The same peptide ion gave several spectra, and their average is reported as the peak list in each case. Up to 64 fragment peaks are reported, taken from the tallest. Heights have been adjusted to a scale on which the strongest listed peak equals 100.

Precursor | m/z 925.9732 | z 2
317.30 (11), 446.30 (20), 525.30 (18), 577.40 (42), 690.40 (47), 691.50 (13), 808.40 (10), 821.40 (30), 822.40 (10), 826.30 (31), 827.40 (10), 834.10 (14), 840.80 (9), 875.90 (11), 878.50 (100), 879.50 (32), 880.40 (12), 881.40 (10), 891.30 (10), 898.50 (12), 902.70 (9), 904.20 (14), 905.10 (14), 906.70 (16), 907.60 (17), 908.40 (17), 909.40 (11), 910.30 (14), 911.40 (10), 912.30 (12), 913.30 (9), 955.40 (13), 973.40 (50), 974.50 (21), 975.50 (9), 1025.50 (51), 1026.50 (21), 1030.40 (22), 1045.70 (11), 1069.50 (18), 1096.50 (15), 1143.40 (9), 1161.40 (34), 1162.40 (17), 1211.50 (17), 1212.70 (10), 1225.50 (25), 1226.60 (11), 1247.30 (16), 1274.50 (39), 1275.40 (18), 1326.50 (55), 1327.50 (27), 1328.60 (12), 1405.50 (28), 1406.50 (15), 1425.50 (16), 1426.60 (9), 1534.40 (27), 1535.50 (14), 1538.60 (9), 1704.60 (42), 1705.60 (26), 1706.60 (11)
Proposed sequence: ALQLVDDAFGMLMEGLK
Conf.: 0.99
Modified residues: none
Formula: C82H135N19O25S2
Matched intensity: 72%
Source protein: Ectonucleotide pyrophosphatase/phosphodiesterase family member 3 (Enpp3, P97675)
Peaks accounted for:
317.30: y3
446.30: y4
525.30: b5
577.40: y5
690.40: y6
691.50: y6+i
808.40: b8-H2O
821.40: y7
822.40: y7+i
826.30: b8
827.40: b8+i
834.10: y15^2
878.50: y8
879.50: y8+i
955.40: b9-H2O
973.40: b9
974.50: b9+i
1025.50: y9
1026.50: y9+i
1030.40: b10
1096.50: y10
1143.40: b11-H2O
1161.40: b11
1162.40: b11+i
1211.50: y11
1212.70: y11+i
1274.50: b12
1275.40: b12+i
1326.50: y12
1327.50: y12+i
1405.50: b13
1406.50: b13+i
1425.50: y13
1426.60: y13+i
1538.60: y14
1704.60: b16
1705.60: b16+i

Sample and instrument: The sample originates from Rattus norvegicus. Fragmentation technique: CID. Fragments were measured at unit resolution, so match them within 0.5 m/z.